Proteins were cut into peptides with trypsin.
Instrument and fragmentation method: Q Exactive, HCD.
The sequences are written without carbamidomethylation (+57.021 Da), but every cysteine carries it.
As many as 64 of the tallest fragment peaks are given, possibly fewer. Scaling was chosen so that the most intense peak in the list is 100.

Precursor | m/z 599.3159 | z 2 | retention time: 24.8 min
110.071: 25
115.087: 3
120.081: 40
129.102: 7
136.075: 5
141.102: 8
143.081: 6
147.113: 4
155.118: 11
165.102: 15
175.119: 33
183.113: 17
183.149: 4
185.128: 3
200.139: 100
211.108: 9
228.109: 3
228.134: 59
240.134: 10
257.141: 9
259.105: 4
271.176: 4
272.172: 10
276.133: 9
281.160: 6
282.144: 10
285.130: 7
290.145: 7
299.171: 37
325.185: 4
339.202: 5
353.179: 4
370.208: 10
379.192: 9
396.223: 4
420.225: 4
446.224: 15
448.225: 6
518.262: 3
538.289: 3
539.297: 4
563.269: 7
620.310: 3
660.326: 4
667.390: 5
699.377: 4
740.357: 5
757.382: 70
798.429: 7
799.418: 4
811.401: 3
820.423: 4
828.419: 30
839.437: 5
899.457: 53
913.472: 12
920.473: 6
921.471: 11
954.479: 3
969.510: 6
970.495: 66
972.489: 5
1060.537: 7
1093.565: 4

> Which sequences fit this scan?
NLAAAPLQEDR, 0.99

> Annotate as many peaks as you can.
| m/z | ion |
|---|---|
| 115.087 | int AA-CO |
| 143.081 | int AA |
| 175.119 | y1+ |
| 185.128 | int LA |
| 200.139 | a2+ |
| 211.108 | b2-NH3+ |
| 228.134 | b2+ |
| 240.134 | int AAP |
| 271.176 | a3+ |
| 281.160 | b3-H2O+ |
| 282.144 | b3-NH3+ |
| 290.145 | y2+ |
| 299.171 | b3+ |
| 339.202 | int PLQ |
| 353.179 | b4-NH3+ |
| 370.208 | b4+ |
| 379.192 | y6++ |
| 660.326 | y5+ |
| 740.357 | y6-NH3+ |
| 757.382 | y6+ |
| 828.419 | y7+ |
| 899.457 | y8+ |
| 970.495 | y9+ |

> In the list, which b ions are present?
b2, b3 and b4.

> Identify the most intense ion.
mz=200.139; ion=a2+; description=the first 2 residues (NL), charge 1+, minus CO

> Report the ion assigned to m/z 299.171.
Ion: b3+. m/z: 299.171. Corresponds to the first 3 residues (NLA), charge 1+.

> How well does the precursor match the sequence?
Using the theoretical m/z of 599.3148, one obtains an error of +1.9 ppm.